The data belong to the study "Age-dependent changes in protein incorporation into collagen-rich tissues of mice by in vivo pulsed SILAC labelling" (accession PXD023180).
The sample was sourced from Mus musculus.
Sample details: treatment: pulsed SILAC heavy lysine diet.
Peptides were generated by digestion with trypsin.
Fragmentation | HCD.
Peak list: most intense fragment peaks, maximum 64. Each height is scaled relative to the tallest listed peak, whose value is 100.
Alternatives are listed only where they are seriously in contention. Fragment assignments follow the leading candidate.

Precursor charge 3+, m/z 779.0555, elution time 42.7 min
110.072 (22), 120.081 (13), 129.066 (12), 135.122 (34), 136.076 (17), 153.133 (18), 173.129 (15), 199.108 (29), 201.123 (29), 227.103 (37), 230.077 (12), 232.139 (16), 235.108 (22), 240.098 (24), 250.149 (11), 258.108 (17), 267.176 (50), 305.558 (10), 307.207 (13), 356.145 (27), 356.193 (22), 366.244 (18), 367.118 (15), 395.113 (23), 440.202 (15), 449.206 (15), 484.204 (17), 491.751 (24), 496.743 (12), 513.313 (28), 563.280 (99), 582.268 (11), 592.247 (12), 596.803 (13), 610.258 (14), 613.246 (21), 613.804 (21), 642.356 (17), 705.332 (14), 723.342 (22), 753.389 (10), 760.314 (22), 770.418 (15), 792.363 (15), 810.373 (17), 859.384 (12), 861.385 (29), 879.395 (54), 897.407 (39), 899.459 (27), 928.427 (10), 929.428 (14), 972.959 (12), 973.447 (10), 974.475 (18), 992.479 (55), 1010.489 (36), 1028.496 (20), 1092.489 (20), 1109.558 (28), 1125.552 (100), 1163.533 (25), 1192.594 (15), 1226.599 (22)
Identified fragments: 1125.552 -> y9, 563.280 -> y9++, 992.479 -> b9-H2O, 879.395 -> b8-H2O, 267.176 -> y2, 897.407 -> b8, 227.103 -> internal PE, 1010.489 -> b9, 135.122 -> y1-H2O, 201.123 -> internal LS, 199.108 -> internal TP, 1109.558 -> b10, 513.313 -> y4, 356.145 -> internal PEE, 899.459 -> y7, 240.098 -> b2-H2O, 1226.599 -> y10, 723.342 -> b6, 760.314 -> internal PEEQEF, 110.072 -> immonium H, 613.804 -> y10++, 613.246 -> internal PEEQE, 1028.496 -> y8, 153.133 -> y1, 366.244 -> y3, 484.204 -> internal PEEQ, 810.373 -> b7, 642.356 -> y5, 258.108 -> b2, 449.206 -> b8++, 440.202 -> b8-H2O++, 1192.594 -> b11-H2O, 792.363 -> b7-H2O, 770.418 -> y6, 173.129 -> internal LS-CO, 610.258 -> b5, 705.332 -> b6-H2O, 120.081 -> immonium F, 596.803 -> b11-H2O++, 592.247 -> b5-H2O, 496.743 -> b9-H2O++, 250.149 -> y2-NH3, 753.389 -> y6-NH3
First choice: EQQSHLSSIVTPEEQEFVNK[Label:13C(6)]
Est. probability: 0.99
Calculated monoisotopic mass: 2334.1435 Da; Precursor error: +0.5 ppm; Bonds covered: 16 of 19; From protein: Aggrecan core protein (Acan, Q61282); Residues: 1952-1971; Organism: Mus musculus; Neutral mass: 2334.145 Da; Residues whose order the peaks leave open: E1-Q2, Q3-H5